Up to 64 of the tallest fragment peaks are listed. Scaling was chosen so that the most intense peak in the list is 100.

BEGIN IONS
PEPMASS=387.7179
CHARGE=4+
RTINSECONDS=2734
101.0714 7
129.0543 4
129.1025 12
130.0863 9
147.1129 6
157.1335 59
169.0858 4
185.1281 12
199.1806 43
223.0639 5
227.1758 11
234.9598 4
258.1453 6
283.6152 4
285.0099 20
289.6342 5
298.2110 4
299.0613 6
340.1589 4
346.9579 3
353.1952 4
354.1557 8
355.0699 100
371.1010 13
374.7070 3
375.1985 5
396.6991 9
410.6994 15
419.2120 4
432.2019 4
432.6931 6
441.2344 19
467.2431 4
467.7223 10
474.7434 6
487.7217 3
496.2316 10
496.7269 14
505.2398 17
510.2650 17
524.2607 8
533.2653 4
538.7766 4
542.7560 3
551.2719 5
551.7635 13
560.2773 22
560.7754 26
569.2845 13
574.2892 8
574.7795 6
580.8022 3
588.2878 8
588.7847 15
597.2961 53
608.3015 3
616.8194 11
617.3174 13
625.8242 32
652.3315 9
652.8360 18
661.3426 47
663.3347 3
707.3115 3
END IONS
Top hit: unknown
Neutral mass: 1546.842 Da

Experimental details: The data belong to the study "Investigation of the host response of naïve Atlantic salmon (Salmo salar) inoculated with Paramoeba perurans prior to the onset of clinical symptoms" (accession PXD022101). Source organism: Salmo salar. Sample details: material: blood serum. The proteins underwent trypsin digestion. Recorded with HCD fragmentation (instrument: Q Exactive).